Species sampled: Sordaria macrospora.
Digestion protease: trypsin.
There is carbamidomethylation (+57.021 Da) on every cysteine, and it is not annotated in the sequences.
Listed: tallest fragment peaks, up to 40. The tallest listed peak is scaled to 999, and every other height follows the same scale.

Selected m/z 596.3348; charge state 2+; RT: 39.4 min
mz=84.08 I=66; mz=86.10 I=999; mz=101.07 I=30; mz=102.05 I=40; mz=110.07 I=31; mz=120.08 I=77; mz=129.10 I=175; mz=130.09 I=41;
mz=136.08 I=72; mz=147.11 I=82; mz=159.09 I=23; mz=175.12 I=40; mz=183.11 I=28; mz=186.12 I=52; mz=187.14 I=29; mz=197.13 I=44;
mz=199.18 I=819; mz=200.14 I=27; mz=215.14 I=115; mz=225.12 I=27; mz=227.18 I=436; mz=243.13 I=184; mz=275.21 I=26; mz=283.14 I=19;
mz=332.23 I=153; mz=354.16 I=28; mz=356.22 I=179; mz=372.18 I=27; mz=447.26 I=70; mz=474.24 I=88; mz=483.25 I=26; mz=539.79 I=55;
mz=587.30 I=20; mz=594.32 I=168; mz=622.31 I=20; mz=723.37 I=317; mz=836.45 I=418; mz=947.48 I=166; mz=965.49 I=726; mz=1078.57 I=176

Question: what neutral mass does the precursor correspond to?
Take the m/z, subtract 1.00728, multiply what remains by 2, and you get 1190.655 Da.

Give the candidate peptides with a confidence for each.
ILEIEFDGKK - near certain

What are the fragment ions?
84.08: imm. K-NH3 | 86.10: imm. L/I | 102.05: imm. E | 120.08: imm. F | 129.10: y1-H2O | 130.09: y1-NH3 | 147.11: y1 | 186.12: internal-GK | 199.18: a2 | 215.14: internal-LE-CO | 225.12: internal-LE-H2O | 227.18: b2 | 243.13: internal-LE | 275.21: y2 | 332.23: y3 | 354.16: internal-EIE-H2O | 356.22: b3 | 372.18: internal-EIE | 447.26: y4 | 474.24: y8-H2O^2 | 483.25: y8^2 | 539.79: y9^2 | 594.32: y5 | 723.37: y6 | 836.45: y7 | 947.48: y8-H2O | 965.49: y8 | 1078.57: y9

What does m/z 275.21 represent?
mz=275.21; ion=y2; description=the last 2 residues (KK), charge 1+

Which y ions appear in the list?
y1, y2, y3, y4, y5, y6, y7, y8 and y9.

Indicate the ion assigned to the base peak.
The peak at m/z 86.10 comes from imm. L/I, that is, the immonium ion of leucine or isoleucine.